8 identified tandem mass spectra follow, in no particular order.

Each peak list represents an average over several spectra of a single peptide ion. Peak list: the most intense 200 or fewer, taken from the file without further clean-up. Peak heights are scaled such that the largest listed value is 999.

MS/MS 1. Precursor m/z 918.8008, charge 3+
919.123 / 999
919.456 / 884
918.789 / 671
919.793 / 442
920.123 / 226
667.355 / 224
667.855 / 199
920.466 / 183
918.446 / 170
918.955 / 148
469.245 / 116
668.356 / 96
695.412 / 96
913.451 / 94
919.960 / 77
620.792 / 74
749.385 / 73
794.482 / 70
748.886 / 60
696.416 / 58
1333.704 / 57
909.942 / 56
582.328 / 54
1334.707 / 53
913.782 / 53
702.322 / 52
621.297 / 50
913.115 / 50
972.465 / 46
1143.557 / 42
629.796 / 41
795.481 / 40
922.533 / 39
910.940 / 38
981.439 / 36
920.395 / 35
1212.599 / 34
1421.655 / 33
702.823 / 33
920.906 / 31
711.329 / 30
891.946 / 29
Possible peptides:
  KVIENMQEQASYPADQQVLIHQGK (prob. 0.90)
Molecular formula: C119H192N34O39S
Share of listed intensity explained: 82%
Backbone bonds with an ion: 8 of 23
Order not shown by the fragments: K1-E8, Q9-S11, P13-Q16, H21-K24
What each peak is:
469.245,y4
582.328,y5
620.792,b11-18^2+
621.297,b11-18^2+ isotope
629.796,b11^2+
667.355,y12^2+
667.855,y12^2+ isotope
668.356,y12^2+ 2nd isotope
695.412,y6
696.416,y6 isotope
702.322,b12-18^2+
702.823,b12-18^2+ isotope
711.329,b12^2+
748.886,y13^2+
749.385,y13^2+ isotope
794.482,y7
795.481,y7 isotope
891.946,y16^2+
913.115,parent-17^3+
913.451,parent-17^3+ isotope
913.782,parent-17^3+ 2nd isotope
918.789,parent^3+
919.123,parent^3+ isotope
919.456,parent^3+ 2nd isotope
919.793,parent^3+ 3rd isotope
922.533,y8
972.465,b8
1143.557,b20^2+
1333.704,y12
1334.707,y12 isotope
1421.655,b12

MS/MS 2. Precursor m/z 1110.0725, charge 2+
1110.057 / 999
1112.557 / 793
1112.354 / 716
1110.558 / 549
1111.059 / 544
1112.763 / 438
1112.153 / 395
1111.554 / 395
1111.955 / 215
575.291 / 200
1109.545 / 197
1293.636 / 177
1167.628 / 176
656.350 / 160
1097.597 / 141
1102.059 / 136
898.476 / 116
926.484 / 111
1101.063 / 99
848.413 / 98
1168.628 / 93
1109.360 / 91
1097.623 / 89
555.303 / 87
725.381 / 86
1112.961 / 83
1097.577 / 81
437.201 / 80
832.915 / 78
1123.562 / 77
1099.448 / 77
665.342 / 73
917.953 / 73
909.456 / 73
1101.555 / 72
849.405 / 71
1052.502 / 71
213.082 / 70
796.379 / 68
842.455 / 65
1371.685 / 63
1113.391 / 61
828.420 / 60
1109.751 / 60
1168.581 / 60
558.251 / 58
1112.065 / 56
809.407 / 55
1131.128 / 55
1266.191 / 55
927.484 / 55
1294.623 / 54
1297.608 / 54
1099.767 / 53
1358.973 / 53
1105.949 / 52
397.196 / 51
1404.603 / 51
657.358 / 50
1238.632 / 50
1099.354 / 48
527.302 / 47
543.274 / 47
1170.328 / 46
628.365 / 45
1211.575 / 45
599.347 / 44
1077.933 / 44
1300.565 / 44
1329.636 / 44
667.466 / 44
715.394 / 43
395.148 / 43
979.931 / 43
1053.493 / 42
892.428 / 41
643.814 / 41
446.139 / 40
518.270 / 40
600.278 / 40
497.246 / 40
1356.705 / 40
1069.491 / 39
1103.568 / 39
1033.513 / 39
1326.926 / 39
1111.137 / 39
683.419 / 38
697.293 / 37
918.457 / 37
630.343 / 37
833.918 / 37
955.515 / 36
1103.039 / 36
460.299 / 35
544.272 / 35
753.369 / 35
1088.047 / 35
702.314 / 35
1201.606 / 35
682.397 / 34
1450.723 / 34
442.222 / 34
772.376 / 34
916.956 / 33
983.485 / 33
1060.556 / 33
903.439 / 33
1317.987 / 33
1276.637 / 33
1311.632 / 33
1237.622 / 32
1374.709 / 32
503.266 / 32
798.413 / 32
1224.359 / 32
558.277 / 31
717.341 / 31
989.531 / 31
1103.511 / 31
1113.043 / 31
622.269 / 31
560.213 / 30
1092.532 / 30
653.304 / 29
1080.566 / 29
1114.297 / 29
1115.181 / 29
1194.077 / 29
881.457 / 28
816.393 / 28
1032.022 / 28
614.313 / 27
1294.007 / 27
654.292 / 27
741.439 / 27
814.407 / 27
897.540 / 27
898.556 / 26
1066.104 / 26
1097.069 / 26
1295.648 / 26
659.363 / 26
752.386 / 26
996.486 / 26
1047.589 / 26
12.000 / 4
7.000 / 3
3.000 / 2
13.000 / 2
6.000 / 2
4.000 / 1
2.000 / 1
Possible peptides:
  GVIDGITNGVGLAGFC(+57.02)IGEEIK (prob. 0.99)
Molecular formula: C97H159N25O32S
Share of listed intensity explained: 43%
Backbone bonds with an ion: 13 of 21
Order not shown by the fragments: G1-V2, I3-D4, G9-V10, G14-F15, C16-I17, E19-K22
What each peak is:
442.222,b5
518.270,y4
555.303,b6
558.277,y5-17
575.291,y5
628.365,a7
656.350,b7
657.358,b7 isotope
725.381,y14^2+
752.386,b8-18
753.369,b8-17
809.407,b9-18
832.915,y16^2+
848.413,y7
849.405,y7 isotope
898.476,a10
909.456,b10-17
917.953,y18^2+
918.457,y18^2+ isotope
926.484,b10
927.484,b10 isotope
955.515,a11
983.485,b11
1032.022,y20^2+
1052.502,y9
1053.493,y9 isotope
1101.063,parent-18^2+
1101.555,parent-18^2+ isotope
1102.059,parent-18^2+ 2nd isotope
1110.057,parent^2+
1110.558,parent^2+ isotope
1111.059,parent^2+ 2nd isotope
1111.554,parent^2+ 3rd isotope
1123.562,y10
1167.628,b13
1168.628,b13 isotope
1276.637,y12-17
1293.636,y12
1294.623,y12 isotope
1371.685,b15
1374.709,y13-18

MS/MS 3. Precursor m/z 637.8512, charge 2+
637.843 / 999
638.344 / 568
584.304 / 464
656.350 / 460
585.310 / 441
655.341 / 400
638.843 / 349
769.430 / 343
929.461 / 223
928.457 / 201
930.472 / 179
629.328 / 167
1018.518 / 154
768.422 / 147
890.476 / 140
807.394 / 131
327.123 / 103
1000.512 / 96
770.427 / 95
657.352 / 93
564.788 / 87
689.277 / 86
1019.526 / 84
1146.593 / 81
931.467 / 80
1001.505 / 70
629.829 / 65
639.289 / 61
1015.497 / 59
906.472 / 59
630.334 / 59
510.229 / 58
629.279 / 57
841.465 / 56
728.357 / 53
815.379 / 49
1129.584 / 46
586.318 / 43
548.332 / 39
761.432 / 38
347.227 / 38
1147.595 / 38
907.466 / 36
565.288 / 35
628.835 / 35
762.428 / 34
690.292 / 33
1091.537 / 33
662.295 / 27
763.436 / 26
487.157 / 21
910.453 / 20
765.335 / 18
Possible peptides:
  KQQEDVSLSLK (prob. 0.99)
Molecular formula: C54H95N15O20
Share of listed intensity explained: 56%
Backbone bonds with an ion: 10 of 10
Order not shown by the fragments: none
What each peak is:
347.227,y3
564.788,b10^2+
565.288,b10^2+ isotope
628.835,parent-18^2+
629.279,b5
629.328,parent-17^2+
629.829,parent-17^2+ isotope
630.334,parent-17^2+ 2nd isotope
637.843,parent^2+
638.344,parent^2+ isotope
638.843,parent^2+ 2nd isotope
728.357,b6
761.432,y7
762.428,y7 isotope
763.436,y7 2nd isotope
815.379,b7
890.476,y8
910.453,b8-18
928.457,b8
929.461,b8 isotope
930.472,b8 2nd isotope
931.467,b8 3rd isotope
1000.512,y9-18
1001.505,y9-18 isotope
1015.497,b9
1018.518,y9
1019.526,y9 isotope
1129.584,y10-17
1146.593,y10
1147.595,y10 isotope

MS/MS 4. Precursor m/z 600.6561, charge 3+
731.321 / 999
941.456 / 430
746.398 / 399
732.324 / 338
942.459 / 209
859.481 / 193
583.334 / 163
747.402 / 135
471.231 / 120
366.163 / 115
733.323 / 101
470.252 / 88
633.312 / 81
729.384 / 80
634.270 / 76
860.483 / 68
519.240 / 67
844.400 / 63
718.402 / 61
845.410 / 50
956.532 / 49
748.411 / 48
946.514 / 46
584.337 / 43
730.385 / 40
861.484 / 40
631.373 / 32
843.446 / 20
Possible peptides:
  LDQLIYIPLPDEQSR (prob. 0.99)
Molecular formula: C81H130N20O26
Share of listed intensity explained: 93%
Backbone bonds with an ion: 8 of 14
Order not shown by the fragments: L1-L4, E12-R15
What each peak is:
366.163,y6^2+
470.252,b4
471.231,y8^2+
519.240,y4
583.334,b5
584.337,b5 isotope
634.270,y5
718.402,a6
731.321,y6
732.324,y6 isotope
733.323,y6 2nd isotope
746.398,b6
747.402,b6 isotope
748.411,b6 2nd isotope
844.400,y7
845.410,y7 isotope
859.481,b7
860.483,b7 isotope
861.484,b7 2nd isotope
941.456,y8
942.459,y8 isotope
956.532,b8

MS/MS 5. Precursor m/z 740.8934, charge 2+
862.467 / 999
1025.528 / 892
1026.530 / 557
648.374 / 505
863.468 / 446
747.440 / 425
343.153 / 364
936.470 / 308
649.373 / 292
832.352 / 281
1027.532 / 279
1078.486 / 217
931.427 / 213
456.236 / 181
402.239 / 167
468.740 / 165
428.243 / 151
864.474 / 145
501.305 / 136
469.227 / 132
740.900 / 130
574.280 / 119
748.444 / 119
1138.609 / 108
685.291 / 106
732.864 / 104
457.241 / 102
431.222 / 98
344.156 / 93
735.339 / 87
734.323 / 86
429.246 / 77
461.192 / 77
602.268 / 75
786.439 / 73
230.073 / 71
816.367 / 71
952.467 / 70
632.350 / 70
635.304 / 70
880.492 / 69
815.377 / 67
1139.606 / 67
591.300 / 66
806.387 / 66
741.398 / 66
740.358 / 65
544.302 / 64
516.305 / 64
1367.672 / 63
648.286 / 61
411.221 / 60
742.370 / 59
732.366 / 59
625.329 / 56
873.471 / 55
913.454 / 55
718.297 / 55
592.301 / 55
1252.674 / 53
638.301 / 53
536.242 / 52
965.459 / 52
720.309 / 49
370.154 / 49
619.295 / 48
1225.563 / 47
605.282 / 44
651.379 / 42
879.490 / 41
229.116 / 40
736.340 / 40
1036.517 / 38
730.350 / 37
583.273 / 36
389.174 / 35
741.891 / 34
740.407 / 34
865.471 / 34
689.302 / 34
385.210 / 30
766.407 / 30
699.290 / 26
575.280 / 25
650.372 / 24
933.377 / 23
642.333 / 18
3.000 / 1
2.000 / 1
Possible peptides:
  IDNLYDVFVNIR (prob. 0.99)
Molecular formula: C68H105N17O20
Share of listed intensity explained: 64%
Backbone bonds with an ion: 9 of 11
Order not shown by the fragments: N10-R12
What each peak is:
229.116,b2
230.073,DN internal
343.153,b3
344.156,b3 isotope
385.210,y3-17
402.239,y3
428.243,a4
429.246,a4 isotope
456.236,b4
457.241,b4 isotope
501.305,y4
591.300,a5
602.268,b5-17
619.295,b5
648.374,y5
649.373,y5 isotope
650.372,y5 2nd isotope
732.366,parent-17^2+
732.864,parent-17^2+ isotope
734.323,b6
747.440,y6
748.444,y6 isotope
815.377,b7-18
816.367,b7-17
862.467,y7
863.468,y7 isotope
864.474,y7 2nd isotope
865.471,y7 3rd isotope
1025.528,y8
1026.530,y8 isotope
1027.532,y8 2nd isotope
1138.609,y9
1139.606,y9 isotope
1367.672,y11

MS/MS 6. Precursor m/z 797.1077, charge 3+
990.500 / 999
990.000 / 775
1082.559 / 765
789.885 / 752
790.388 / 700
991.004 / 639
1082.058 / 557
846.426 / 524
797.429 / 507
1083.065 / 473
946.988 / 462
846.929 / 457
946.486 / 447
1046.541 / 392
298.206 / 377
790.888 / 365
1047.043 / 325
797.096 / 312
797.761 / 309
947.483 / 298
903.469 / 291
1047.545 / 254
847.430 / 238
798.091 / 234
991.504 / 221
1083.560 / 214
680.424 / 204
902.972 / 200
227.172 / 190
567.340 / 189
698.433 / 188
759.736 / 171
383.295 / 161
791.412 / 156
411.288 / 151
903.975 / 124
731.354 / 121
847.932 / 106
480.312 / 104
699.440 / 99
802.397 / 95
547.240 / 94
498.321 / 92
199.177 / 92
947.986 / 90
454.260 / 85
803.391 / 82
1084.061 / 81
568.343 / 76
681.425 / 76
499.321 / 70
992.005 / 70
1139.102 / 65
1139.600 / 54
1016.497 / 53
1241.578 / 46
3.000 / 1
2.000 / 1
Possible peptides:
  ILALSSILPAAVSHDVAALADADR (prob. 0.90)
Molecular formula: C105H177N29O34
Share of listed intensity explained: 96%
Backbone bonds with an ion: 11 of 23
Order not shown by the fragments: P9-H14, D15-V16, A18-L19, A20-R24
What each peak is:
199.177,a2
227.172,b2
298.206,b3
383.295,a4
411.288,b4
480.312,b5-18
498.321,b5
547.240,y5
567.340,b6-18
568.343,b6-18 isotope
680.424,b7-18
681.425,b7-18 isotope
698.433,b7
699.440,b7 isotope
731.354,y7
789.885,y16^2+
790.388,y16^2+ isotope
790.888,y16^2+ 2nd isotope
791.412,parent-17^3+
797.096,parent^3+
797.429,parent^3+ isotope
797.761,parent^3+ 2nd isotope
798.091,parent^3+ 3rd isotope
802.397,y8
803.391,y8 isotope
846.426,y17^2+
846.929,y17^2+ isotope
847.430,y17^2+ 2nd isotope
847.932,y17^2+ 3rd isotope
902.972,y18^2+
903.469,y18^2+ isotope
903.975,y18^2+ 2nd isotope
946.486,y19^2+
946.988,y19^2+ isotope
947.483,y19^2+ 2nd isotope
947.986,y19^2+ 3rd isotope
990.000,y20^2+
990.500,y20^2+ isotope
991.004,y20^2+ 2nd isotope
991.504,y20^2+ 3rd isotope
1016.497,y10
1046.541,y21^2+
1047.043,y21^2+ isotope
1047.545,y21^2+ 2nd isotope
1082.058,y22^2+
1082.559,y22^2+ isotope
1083.065,y22^2+ 2nd isotope
1083.560,y22^2+ 3rd isotope

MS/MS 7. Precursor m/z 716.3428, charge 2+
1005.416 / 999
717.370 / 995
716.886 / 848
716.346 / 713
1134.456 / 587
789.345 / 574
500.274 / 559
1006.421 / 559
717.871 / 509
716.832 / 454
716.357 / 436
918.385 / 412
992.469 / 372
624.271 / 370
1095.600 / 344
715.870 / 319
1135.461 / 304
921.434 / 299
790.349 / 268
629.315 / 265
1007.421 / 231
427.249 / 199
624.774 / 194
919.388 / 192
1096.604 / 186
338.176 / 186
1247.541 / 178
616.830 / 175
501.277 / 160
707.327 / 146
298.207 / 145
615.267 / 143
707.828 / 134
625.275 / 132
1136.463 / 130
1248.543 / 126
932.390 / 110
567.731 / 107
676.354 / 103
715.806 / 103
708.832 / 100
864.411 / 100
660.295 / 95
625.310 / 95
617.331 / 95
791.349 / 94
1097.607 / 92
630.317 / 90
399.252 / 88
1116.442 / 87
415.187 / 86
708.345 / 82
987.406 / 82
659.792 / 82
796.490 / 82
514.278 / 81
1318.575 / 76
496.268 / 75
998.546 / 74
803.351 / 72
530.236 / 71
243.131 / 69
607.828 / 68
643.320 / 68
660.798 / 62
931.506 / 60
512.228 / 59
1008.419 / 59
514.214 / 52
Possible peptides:
  LALESEC(+57.02)EPLDR (prob. 0.99)
Molecular formula: C59H98N16O23S
Share of listed intensity explained: 55%
Backbone bonds with an ion: 8 of 11
Order not shown by the fragments: P9-R12
What each peak is:
243.131,LE internal
298.207,b3
399.252,a4
427.249,b4
496.268,b5-18
500.274,y4
501.277,y4 isotope
514.278,b5
567.731,y9^2+
615.267,y10-18^2+
624.271,y10^2+
624.774,y10^2+ isotope
625.275,y10^2+ 2nd isotope
625.310,b6-18
629.315,y5
630.317,y5 isotope
643.320,b6
659.792,y11^2+
660.295,y11^2+ isotope
660.798,y11^2+ 2nd isotope
707.327,parent-18^2+
707.828,parent-18^2+ isotope
789.345,y6
790.349,y6 isotope
791.349,y6 2nd isotope
803.351,b7
918.385,y7
919.388,y7 isotope
932.390,b8
987.406,y8-18
1005.416,y8
1006.421,y8 isotope
1007.421,y8 2nd isotope
1008.419,y8 3rd isotope
1116.442,y9-18
1134.456,y9
1135.461,y9 isotope
1136.463,y9 2nd isotope
1247.541,y10
1248.543,y10 isotope
1318.575,y11

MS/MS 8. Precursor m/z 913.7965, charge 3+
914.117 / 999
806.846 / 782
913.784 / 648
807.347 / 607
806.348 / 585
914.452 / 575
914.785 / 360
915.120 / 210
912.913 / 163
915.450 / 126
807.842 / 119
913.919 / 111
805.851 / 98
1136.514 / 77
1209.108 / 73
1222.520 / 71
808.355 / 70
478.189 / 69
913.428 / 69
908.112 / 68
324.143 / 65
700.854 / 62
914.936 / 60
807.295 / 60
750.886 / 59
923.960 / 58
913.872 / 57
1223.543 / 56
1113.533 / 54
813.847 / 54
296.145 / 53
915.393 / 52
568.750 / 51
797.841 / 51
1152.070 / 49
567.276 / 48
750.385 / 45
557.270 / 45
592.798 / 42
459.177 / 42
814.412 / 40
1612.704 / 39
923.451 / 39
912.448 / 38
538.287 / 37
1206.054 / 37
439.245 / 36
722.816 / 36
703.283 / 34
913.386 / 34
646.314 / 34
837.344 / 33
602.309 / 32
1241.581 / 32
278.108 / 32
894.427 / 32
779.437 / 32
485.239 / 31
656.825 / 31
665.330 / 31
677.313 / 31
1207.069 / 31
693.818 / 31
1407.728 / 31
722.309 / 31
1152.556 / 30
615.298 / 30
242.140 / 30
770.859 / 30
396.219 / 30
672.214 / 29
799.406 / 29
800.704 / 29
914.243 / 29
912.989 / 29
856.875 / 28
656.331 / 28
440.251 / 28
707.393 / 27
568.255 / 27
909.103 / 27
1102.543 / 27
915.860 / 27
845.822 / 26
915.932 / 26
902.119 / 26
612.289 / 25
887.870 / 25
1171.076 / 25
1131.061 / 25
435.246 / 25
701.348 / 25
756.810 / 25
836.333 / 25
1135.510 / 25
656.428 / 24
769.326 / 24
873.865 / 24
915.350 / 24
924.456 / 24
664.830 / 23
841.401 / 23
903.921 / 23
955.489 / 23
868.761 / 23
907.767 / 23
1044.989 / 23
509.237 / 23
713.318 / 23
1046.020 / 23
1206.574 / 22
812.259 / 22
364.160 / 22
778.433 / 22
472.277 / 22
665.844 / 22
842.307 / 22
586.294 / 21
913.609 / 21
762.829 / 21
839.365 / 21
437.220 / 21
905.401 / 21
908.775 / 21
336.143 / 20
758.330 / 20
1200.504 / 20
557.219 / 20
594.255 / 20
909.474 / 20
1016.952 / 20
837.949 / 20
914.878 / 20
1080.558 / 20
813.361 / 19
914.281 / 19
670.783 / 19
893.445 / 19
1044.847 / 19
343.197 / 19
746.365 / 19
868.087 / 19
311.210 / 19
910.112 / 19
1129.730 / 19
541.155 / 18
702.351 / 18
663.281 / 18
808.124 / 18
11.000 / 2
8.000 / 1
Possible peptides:
  HWITLNEPHTVAVQGYDAGLHAPGR (prob. 0.99)
Molecular formula: C123H183N37O35
Share of listed intensity explained: 37%
Backbone bonds with an ion: 13 of 24
Order not shown by the fragments: H1-W2, N6-E7, P8-T10, A12-V13, G15-Y16, G19-A22, P23-R25
What each peak is:
296.145,a2
324.143,b2
437.220,b3
538.287,b4
557.270,y11^2+
612.289,y12-18^2+
615.298,b10^2+
656.331,b11-17^2+
656.825,b11-17^2+ isotope
664.830,b11^2+
665.330,b11^2+ isotope
707.393,y7
778.433,y8
893.445,y9
894.427,b7
907.767,parent-18^3+
908.112,parent-17^3+
913.784,parent^3+
914.117,parent^3+ isotope
914.452,parent^3+ 2nd isotope
914.785,parent^3+ 3rd isotope
923.451,y18^2+
923.960,b16^2+
924.456,b16^2+ isotope
1016.952,b18^2+
1044.989,y20^2+
1113.533,y11
1152.070,y22^2+
1152.556,y22^2+ isotope
1206.054,b22^2+
1206.574,b22^2+ isotope
1207.069,b22^2+ 2nd isotope
1223.543,y12-18
1241.581,y12

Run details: Sampled organism(s): Zea mays. The peptide ions were fragmented by CID.